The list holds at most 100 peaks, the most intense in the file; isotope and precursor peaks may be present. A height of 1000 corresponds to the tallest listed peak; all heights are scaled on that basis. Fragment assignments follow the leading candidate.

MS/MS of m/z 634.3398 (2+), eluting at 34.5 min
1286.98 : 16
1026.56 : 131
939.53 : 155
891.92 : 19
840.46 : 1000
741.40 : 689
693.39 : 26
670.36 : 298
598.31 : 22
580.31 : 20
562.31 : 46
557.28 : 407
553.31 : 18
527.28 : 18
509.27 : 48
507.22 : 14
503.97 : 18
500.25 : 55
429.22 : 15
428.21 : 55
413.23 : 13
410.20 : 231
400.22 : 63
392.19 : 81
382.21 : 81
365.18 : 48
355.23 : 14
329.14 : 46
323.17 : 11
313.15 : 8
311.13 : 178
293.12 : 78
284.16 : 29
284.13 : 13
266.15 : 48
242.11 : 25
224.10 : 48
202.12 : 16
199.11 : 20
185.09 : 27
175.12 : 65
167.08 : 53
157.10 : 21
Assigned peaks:
| m/z | ion |
|---|---|
| 175.12 | y1+ +R |
| 413.23 | y3+ +TH |
| 500.25 | y4+ +S |
| 557.28 | y5+ +G |
| 670.36 | y6+ +L |
| 741.40 | y7+ +A |
| 840.46 | y8+ +V |
| 939.53 | y9+ +V |
| 1026.56 | y10+ +S |
| 562.31 | y11++ +P |
| 242.11 | b3+ +SGP |
| 329.14 | b4+ +S |
| 428.21 | b5+ +V |
| 527.28 | b6+ +V |
| 598.31 | b7+ +A |
| 553.31 | y11-H2O++ |
| 224.10 | b3-H2O+ |
| 311.13 | b4-H2O+ |
| 410.20 | b5-H2O+ |
| 509.27 | b6-H2O+ |
| 580.31 | b7-H2O+ |
| 693.39 | b8-H2O+ |
| 400.22 | a5+ |
| 157.10 | int PS-CO |
| 167.08 | int PS-H2O |
| 185.09 | int PS |
| 266.15 | int PSV-H2O |
| 284.16 | int PSV |
| 429.22 | b5+ 13C |
ID: SGPSVVALGSTHR, very high, 99%
Molecular formula: C53H90N18O18; Monoisotopic mass: 1266.6680 Da; Precursor error: -2.4 ppm; Intensity explained: 90%; Bond coverage: 10 of 12; Measured neutral mass: 1266.665 Da

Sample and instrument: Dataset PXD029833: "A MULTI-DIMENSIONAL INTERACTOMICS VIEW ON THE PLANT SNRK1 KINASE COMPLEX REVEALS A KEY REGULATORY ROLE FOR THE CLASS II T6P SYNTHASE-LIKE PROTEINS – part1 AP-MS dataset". The sample material stems from Arabidopsis thaliana. Digest: trypsin.